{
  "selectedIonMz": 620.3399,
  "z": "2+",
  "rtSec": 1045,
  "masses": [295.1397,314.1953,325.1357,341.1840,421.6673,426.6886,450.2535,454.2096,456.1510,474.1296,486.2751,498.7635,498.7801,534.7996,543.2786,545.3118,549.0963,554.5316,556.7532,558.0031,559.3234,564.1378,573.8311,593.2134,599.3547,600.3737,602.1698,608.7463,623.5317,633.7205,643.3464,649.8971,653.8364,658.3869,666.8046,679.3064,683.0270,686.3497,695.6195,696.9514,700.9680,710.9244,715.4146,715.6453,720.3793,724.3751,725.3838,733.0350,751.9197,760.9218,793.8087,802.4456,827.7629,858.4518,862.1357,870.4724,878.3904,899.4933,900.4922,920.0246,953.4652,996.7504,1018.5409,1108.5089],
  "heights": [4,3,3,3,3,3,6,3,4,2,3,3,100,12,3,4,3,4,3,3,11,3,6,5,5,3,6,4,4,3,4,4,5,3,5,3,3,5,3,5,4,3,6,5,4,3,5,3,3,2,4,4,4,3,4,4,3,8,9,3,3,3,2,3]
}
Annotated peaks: 559.3234 [y5], 658.3869 [y6 +V], 715.4146 [y7 +G], 802.4456 [y8 +S], 899.4933 [y9 +P], 450.2535 [y9²⁺], 498.7801 [y10²⁺ +P], 341.1840 [b4], 900.4922 [y9 isotope]
Putative peptide: TAAPPSGVPSSIR, 0.99
PTMs: none | Formula: C53H90N16O18 | Calculated monoisotopic mass: 1238.6619 Da | Precursor mass error: +2.7 ppm | Bond coverage: 6 of 12 | Protein: Diphosphoinositol polyphosphate phosphohydrolase 2 (Nudt4, Q8R2U6) | Species: Mus musculus | Neutral mass: 1238.665 Da | Order taken from the database: T1-A3, P9-R13

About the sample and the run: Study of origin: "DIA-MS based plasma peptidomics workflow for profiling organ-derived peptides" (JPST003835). This sample is of Mus musculus origin. Sample details: material: liver; extract: endogenous peptide extract. Proteolytic digestion was not part of the sample preparation. Tandem mass spectra were obtained on timsTOF HT.